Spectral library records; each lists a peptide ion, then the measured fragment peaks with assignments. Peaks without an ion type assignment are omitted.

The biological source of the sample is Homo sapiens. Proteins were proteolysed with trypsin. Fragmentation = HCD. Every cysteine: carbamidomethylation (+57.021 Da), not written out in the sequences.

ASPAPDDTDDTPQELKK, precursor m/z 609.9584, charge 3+
Masse 129.102, Int. 87 <y1-H2O>; Masse 130.086, Int. 24 <y1-NH3>; Masse 131.081, Int. 102 <a2>;
Masse 141.102, Int. 258 <PA-CO internal>; Masse 147.113, Int. 66 <y1>; Masse 159.077, Int. 131 <b2>;
Masse 169.097, Int. 228 <PA internal>; Masse 185.092, Int. 58 <SP internal>; Masse 213.087, Int. 29 <PD internal>;
Masse 238.118, Int. 25 <b3-H2O>; Masse 256.129, Int. 68 <b3>; Masse 275.208, Int. 68 <y2>;
Masse 327.166, Int. 23 <b4>; Masse 328.114, Int. 72 <PDD internal>; Masse 355.162, Int. 33 <PQE internal>;
Masse 371.726, Int. 139 <y6++>; Masse 388.292, Int. 37 <y3>; Masse 422.251, Int. 64 <y7++>;
Masse 429.163, Int. 24 <PDDT internal>; Masse 468.244, Int. 26 <PQEL internal>; Masse 496.203, Int. 27 <PAPDD internal>;
Masse 517.333, Int. 22 <y4>; Masse 544.189, Int. 81 <PDDTD internal>; Masse 557.270, Int. 184 <y15+++>;
Masse 645.307, Int. 32 <y11++>; Masse 659.211, Int. 132 <PDDTDD internal>; Masse 742.342, Int. 58 <y13-H2O++>;
Masse 742.451, Int. 326 <y6>; Masse 742.843, Int. 107 <y13-NH3++>; Masse 751.353, Int. 999 <y13++>;
Masse 835.398, Int. 162 <y15++>; Masse 843.495, Int. 107 <y7>; Masse 958.530, Int. 65 <y8>;
Masse 1073.554, Int. 91 <y9>; Masse 1501.702, Int. 23 <y13>
Probability: 0.99

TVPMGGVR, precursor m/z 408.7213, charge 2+
Masse 158.092, Int. 38 <y1-NH3>; Masse 173.128, Int. 999 <a2>; Masse 175.118, Int. 181 <y1>;
Masse 197.128, Int. 17 <VP internal>; Masse 201.105, Int. 312 <PM-CO internal>; Masse 201.123, Int. 156 <b2>;
Masse 229.100, Int. 124 <PM internal>; Masse 286.120, Int. 16 <PMG internal>; Masse 308.664, Int. 707 <y6++>;
Masse 331.207, Int. 30 <y3>; Masse 343.142, Int. 17 <PMGG internal>; Masse 371.201, Int. 53 <y4-NH3>;
Masse 388.228, Int. 903 <y4>; Masse 442.210, Int. 16 <PMGGV internal>; Masse 519.269, Int. 725 <y5>;
Masse 599.295, Int. 75 <y6-NH3>; Masse 616.321, Int. 931 <y6>
Probability: 0.99

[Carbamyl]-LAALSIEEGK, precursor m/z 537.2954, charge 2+
Masse 84.081, Int. 64 <imm(K-NH3)>; Masse 86.097, Int. 999 <imm(L/I)>; Masse 115.087, Int. 35 <AA-CO internal>;
Masse 129.102, Int. 761 <a1>; Masse 143.081, Int. 29 <AA internal>; Masse 147.113, Int. 34 <y1>;
Masse 157.097, Int. 768 <b1>; Masse 157.134, Int. 265 <AL-CO internal>; Masse 173.128, Int. 72 <LS-CO internal>;
Masse 185.129, Int. 241 <AL internal>; Masse 186.124, Int. 39 <y2-H2O>; Masse 201.123, Int. 118 <LS internal>;
Masse 204.134, Int. 221 <y2>; Masse 228.134, Int. 915 <b2>; Masse 243.134, Int. 31 <IE internal>;
Masse 256.167, Int. 119 <AAL internal>; Masse 271.176, Int. 24 <a3>; Masse 299.172, Int. 302 <b3>;
Masse 315.166, Int. 155 <y3-H2O>; Masse 330.167, Int. 32 <SIE internal>; Masse 333.177, Int. 185 <y3>;
Masse 343.200, Int. 21 <AALS internal>; Masse 444.210, Int. 136 <y4-H2O>; Masse 462.219, Int. 175 <y4>;
Masse 575.303, Int. 103 <y5>; Masse 662.336, Int. 271 <y6>; Masse 775.424, Int. 122 <y7>;
Masse 846.457, Int. 121 <y8>; Masse 917.489, Int. 101 <y9>
Probability: 0.99

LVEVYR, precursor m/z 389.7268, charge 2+
Masse 136.076, Int. 55 <imm(Y)>; Masse 158.092, Int. 29 <y1-NH3>; Masse 175.119, Int. 122 <y1>;
Masse 185.165, Int. 557 <a2>; Masse 201.123, Int. 29 <VE-CO internal>; Masse 213.160, Int. 111 <b2>;
Masse 229.118, Int. 38 <VE internal>; Masse 321.156, Int. 83 <y2-NH3>; Masse 338.182, Int. 56 <y2>;
Masse 342.204, Int. 11 <b3>; Masse 437.251, Int. 153 <y3>; Masse 548.285, Int. 95 <y4-H2O>;
Masse 566.294, Int. 999 <y4>; Masse 665.362, Int. 242 <y5>
Probability: 0.99

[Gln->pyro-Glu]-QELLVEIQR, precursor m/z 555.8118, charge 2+
Masse 158.092, Int. 16 <y1-NH3>; Masse 175.119, Int. 134 <y1>; Masse 185.165, Int. 53 <LV-CO internal>;
Masse 199.180, Int. 62 <LL-CO internal>; Masse 201.123, Int. 12 <VE-CO internal>; Masse 213.159, Int. 29 <LV internal>;
Masse 227.175, Int. 25 <LL internal>; Masse 229.118, Int. 29 <VE internal>; Masse 241.081, Int. 33 <b2>;
Masse 242.150, Int. 18 <IQ internal>; Masse 286.151, Int. 66 <y2-NH3>; Masse 303.177, Int. 97 <y2>;
Masse 326.170, Int. 100 <a3>; Masse 342.201, Int. 19 <LVE internal>; Masse 354.166, Int. 413 <b3>;
Masse 399.236, Int. 24 <y3-NH3>; Masse 416.261, Int. 244 <y3>; Masse 439.254, Int. 134 <a4>;
Masse 467.250, Int. 190 <b4>; Masse 527.293, Int. 57 <y4-H2O>; Masse 528.279, Int. 31 <y4-NH3>;
Masse 538.323, Int. 10 <a5>; Masse 545.304, Int. 999 <y4>; Masse 566.320, Int. 33 <b5>;
Masse 627.346, Int. 22 <y5-NH3>; Masse 644.372, Int. 989 <y5>; Masse 757.455, Int. 218 <y6>;
Masse 870.541, Int. 23 <y7>
Probability: 0.99